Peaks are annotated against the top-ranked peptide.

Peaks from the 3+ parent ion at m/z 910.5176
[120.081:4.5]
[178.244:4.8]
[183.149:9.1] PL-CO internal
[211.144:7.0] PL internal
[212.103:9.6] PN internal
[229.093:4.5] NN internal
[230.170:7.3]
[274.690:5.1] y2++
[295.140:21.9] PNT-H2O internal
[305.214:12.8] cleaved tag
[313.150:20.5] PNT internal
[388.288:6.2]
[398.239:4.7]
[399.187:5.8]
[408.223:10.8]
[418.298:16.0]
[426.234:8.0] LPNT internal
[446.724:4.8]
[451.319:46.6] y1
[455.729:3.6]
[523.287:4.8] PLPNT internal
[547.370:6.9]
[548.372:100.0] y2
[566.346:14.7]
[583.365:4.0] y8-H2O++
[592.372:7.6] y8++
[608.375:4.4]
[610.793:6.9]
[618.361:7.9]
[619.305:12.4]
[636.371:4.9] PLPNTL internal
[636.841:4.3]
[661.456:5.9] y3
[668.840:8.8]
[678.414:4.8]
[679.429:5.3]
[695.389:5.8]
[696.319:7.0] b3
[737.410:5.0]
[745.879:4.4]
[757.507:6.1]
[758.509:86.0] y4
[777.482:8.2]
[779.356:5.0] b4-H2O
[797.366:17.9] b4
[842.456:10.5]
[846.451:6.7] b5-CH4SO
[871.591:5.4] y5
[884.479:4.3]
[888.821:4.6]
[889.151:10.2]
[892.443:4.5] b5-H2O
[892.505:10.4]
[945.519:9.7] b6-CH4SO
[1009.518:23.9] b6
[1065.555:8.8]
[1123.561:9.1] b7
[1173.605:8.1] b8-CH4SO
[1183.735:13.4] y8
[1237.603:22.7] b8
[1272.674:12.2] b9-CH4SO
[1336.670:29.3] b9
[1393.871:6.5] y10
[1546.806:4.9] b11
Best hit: [TMTpro]-M[Oxidation]EDTLVNNVPLPNTLPLPK[TMTpro] (99%)
Precursor error: -0.8 ppm
Cleavages seen: 12 of 18
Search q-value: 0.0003
Protein match: Protein PRRC2C (PRRC2C, Q9Y520)
Location: 2208-2226
Protein's organism: Homo sapiens
Precursor neutral mass: 2728.531 Da
Residues the ladder does not order: M1-D3, L5-V6, P10-L11, P12-T14

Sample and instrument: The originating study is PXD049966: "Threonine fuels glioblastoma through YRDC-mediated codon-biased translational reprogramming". The specimen is from Homo sapiens. Recorded for this sample: strain: GSC456; material: glioblastoma stem cells; health: glioblastoma; fraction: 04. Protease used: trypsin. Instrument and fragmentation method: Orbitrap Fusion Lumos, HCD.